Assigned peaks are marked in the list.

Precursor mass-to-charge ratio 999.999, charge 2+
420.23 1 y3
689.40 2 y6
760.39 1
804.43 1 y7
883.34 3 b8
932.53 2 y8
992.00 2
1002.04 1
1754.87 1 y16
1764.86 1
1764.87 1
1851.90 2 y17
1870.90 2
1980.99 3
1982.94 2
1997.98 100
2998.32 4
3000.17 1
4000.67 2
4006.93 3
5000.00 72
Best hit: FPSGSYEDALKDGVILC[Carbamidomethyl]K
Confidence in the match: 90%
Other contenders: -
PTMs: carbamidomethylation on C17 | Chemical formula: C89H139N21O29S | Monoisotopic mass: 1997.9768 Da | Intensity explained: 6% | Backbone bonds with an ion: 7 of 17 | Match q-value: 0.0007 | Observed mass: 1997.983 Da | Stretches of unproven order: S3-D8, A9-L10, G13-I15, L16-K18

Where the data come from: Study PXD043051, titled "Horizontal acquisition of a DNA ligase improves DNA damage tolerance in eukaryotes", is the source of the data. The material is from Adineta vaga. Sample details: material: whole animal soluble protein extract. Digestion protease: trypsin. The instrument in this experiment was timsTOF Pro.